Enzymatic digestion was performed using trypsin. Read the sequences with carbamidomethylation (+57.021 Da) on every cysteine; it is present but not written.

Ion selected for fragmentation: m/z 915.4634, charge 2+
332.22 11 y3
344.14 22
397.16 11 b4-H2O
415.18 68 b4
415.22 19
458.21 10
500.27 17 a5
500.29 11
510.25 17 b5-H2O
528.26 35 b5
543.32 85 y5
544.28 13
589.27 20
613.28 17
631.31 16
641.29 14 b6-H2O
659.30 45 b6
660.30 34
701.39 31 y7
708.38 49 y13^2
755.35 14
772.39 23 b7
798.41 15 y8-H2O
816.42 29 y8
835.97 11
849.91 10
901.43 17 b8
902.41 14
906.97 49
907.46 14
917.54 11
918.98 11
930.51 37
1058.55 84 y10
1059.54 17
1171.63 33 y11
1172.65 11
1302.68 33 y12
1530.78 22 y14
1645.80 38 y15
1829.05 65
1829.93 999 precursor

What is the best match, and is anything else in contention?
  ALDDLMIELDGTPNKGK, probability 0.99

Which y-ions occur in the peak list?
y3, y5, y7, y8, y10, y11, y12, y13, y14 and y15.